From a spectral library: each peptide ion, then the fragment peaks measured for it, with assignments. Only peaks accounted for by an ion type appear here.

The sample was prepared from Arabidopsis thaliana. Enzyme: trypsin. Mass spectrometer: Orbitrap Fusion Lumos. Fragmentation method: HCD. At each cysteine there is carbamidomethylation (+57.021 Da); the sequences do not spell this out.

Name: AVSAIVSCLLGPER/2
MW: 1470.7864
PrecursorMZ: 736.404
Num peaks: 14
143.118 20 a2
171.113 20 b2
240.134 16 b3-H2O
272.161 15 SAI internal
311.172 37 b4-H2O
329.182 25 b4
442.267 18 b5
458.237 59 y4
571.320 16 y5
844.437 19 y7
931.468 84 y8
1030.536 100 y9
1143.617 29 y10
1301.686 26 y12
Est. probability: 99%

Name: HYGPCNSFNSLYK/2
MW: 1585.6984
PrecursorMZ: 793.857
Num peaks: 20
136.076 39 Y immonium
147.113 27 y1
273.135 93 a2
301.130 100 b2
310.176 40 y2
340.140 20 b3-H2O
358.152 10 b3
510.293 9 y4
582.732 10 b10(2+)
615.280 9 y10(2+)
624.335 11 y5
816.311 11 b7
963.380 9 b8
972.477 9 y8
1164.452 15 b10
1229.559 12 y10
1277.536 13 b11
1286.582 46 y11
1449.640 12 y12
1450.646 14 y12 M+1
Est. probability: 99%

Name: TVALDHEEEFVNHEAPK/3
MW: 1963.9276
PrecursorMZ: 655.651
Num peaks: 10
173.128 100 a2
201.123 29 b2
244.165 33 y2
315.203 11 y3
695.340 13 y6
733.340 15 y12(2+)
790.852 10 y13(2+)
794.410 15 y7
874.404 10 y15-NH3(2+)
882.912 43 y15(2+)
Est. probability: 99%